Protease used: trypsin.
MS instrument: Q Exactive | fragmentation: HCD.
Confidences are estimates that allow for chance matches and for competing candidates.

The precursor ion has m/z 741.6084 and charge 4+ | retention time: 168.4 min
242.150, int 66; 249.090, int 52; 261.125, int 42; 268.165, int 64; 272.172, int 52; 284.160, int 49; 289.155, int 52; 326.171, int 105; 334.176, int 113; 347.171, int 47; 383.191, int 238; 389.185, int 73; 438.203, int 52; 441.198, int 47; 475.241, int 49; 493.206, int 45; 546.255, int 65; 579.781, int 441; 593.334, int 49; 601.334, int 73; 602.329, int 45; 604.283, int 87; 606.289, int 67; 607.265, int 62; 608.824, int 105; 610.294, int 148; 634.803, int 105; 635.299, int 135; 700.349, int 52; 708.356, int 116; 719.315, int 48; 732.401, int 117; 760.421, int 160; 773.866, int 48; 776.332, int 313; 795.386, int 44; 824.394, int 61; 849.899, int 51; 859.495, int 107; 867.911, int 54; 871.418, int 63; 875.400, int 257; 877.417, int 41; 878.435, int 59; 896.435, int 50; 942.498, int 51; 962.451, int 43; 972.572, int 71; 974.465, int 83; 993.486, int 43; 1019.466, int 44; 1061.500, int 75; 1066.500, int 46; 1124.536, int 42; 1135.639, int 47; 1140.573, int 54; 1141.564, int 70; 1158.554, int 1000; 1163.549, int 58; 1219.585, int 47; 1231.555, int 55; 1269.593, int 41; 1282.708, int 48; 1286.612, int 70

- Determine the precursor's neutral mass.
  2962.404 Da, from (m/z − 1.00728) × 4.

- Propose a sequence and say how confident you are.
  GIYPAVDPLDSTSTM(ox)LQPSVVGDEHYR
Match confidence: high

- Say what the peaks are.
  y10+ at 1158.554; y10++ at 579.781; y6+ at 776.332; y7+ at 875.400; int. PAVD at 383.191; y11-NH3++ at 635.299; b3+ at 334.176; y11-H2O++ at 634.803; int. DPL at 326.171; y4+ at 604.283; y8+ at 974.465; y9+ at 1061.500; b6+ at 601.334; int. M(ox)LQ at 389.185; y11+ at 1286.612; int. LQ at 242.150; int. PAV at 268.165; y14++ at 824.394; y15++ at 867.911; y7++ at 438.203; int. TM(ox) at 249.090; y12++ at 700.349; int. PSV at 284.160; y3+ at 475.241; int. PAVDPL at 593.334; y5+ at 719.315; y13++ at 773.866; int. DPLD at 441.198; b6+ iso1 at 602.329; y18++ at 1019.466; int. YP at 261.125; y20++ at 1124.536; y11-NH3+ at 1269.593; y24+++ at 877.417

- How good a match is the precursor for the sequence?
  The error is +0.9 ppm relative to the theoretical m/z of 741.6077.